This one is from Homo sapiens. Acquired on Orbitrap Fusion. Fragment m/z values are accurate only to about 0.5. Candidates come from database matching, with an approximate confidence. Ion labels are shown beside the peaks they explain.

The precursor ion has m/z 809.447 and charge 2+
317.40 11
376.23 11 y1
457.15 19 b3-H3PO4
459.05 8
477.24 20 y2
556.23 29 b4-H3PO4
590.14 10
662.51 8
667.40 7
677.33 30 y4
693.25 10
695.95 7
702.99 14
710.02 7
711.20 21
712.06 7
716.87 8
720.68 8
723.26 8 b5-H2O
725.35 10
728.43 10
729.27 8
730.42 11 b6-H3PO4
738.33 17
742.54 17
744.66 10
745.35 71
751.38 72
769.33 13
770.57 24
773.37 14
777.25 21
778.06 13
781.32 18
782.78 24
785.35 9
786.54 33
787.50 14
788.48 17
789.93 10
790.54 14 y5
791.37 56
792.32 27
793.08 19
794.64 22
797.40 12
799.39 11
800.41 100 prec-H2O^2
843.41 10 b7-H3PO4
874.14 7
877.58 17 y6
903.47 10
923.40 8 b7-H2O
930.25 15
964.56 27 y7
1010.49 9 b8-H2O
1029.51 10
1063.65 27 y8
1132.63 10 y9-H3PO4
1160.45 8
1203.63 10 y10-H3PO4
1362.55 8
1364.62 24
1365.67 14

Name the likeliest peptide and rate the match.
(+229.16)-SAS(+79.97)VSSISLTK(+229.16) (probable, 95%); or (+229.16)-S(+79.97)ASVSSISLTK(+229.16) (outside chance, 5%)
Positional isomers that this scan does not fully resolve.

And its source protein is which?
Son of sevenless homolog 1 (SOS1, Q07889), residues 1132 to 1142.

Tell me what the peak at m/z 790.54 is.
At m/z 790.54: y5, corresponding to the last 5 residues (ISLTK), charge 1+.

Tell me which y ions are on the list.
y1, y2, y4, y5, y6, y7 and y8.